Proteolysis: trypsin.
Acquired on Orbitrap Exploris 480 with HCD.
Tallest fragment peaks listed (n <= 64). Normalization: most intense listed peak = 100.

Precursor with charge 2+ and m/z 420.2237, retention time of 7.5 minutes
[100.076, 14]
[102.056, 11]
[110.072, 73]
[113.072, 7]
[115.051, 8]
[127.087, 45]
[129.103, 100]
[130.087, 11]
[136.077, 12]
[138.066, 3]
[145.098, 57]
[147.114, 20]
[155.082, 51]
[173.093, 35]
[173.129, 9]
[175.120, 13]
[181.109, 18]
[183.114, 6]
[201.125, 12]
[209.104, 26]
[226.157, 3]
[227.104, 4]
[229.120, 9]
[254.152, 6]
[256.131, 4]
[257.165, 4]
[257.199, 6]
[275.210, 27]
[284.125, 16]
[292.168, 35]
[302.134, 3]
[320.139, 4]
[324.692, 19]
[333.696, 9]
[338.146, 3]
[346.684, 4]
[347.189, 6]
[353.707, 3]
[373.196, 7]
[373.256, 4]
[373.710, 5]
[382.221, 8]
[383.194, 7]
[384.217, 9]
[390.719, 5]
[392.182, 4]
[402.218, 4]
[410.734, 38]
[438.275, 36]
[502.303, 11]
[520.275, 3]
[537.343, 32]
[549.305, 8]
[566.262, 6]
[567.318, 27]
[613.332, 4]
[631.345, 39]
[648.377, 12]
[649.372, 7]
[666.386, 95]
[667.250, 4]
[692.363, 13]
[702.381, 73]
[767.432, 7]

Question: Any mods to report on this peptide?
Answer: No, none to report.

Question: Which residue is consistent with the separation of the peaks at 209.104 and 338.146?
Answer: Difference 129.042, in line with glutamate (E) (residue mass 129.043).

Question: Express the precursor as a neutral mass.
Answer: A neutral mass of 838.433 Da follows from (m/z − 1.00728) × 2.

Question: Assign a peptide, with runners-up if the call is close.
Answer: HAEEVVR, very strong, 99%

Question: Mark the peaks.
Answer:
102.056	imm. E
110.072	imm. H
175.120	y1
181.109	a2
209.104	b2
257.165	y2-NH3
320.139	b3-H2O
338.146	b3
373.256	y3
502.303	y4
566.262	b5
613.332	y5-H2O
631.345	y5
702.381	y6